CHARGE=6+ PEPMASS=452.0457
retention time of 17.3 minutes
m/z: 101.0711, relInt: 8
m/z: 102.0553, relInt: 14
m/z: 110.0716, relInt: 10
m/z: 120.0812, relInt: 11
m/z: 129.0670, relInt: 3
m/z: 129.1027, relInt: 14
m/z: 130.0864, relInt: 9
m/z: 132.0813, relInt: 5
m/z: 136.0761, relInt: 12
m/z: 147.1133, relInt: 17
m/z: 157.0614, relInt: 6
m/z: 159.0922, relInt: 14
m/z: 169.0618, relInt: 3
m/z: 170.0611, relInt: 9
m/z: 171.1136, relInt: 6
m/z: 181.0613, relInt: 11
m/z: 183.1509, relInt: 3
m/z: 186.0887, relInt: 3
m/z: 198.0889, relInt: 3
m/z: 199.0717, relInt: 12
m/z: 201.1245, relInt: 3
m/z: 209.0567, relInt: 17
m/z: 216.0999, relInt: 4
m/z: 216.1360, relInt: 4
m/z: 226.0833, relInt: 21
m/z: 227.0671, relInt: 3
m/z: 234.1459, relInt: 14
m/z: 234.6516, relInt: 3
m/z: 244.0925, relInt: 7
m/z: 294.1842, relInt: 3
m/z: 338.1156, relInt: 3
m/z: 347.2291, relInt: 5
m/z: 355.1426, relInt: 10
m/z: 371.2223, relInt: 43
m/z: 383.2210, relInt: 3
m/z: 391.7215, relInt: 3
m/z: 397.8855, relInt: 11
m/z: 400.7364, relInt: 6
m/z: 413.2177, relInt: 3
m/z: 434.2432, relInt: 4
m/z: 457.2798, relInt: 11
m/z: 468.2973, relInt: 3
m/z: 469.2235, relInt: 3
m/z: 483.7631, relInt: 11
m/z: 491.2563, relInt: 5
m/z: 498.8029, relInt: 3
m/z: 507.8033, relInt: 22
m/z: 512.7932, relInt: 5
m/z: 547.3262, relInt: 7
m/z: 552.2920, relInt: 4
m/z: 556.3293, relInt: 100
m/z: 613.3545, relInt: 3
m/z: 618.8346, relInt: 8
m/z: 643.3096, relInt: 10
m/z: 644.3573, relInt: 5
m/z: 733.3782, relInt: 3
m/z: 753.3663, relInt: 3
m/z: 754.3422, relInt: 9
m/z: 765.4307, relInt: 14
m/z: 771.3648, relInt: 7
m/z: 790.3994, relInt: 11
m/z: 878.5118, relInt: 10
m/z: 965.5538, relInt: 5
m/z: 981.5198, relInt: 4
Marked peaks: {"y4": 556.3293, "y6++ +PE": 391.7215, "y8++ +PS": 483.7631, "y9++ +H": 552.2920, "Imm-Q": 101.0711, "Imm-E": 102.0553, "Imm-H": 110.0716, "Imm-F": 120.0812, "Imm-Y": 136.0761}
Proposed peptides: {"SDLDAHSDTYFNTHHPSPEQRPR": "60%"}
Measured neutral mass: 2706.231 Da

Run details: The sample was obtained from Saccharomyces cerevisiae. Experimental condition: material: mitochondria; genotype: fmp40 deletion; method: Orbitrap Exploris 480, DDA positive mode. Enzymatic digestion was performed using trypsin. Ion dissociation was performed by HCD.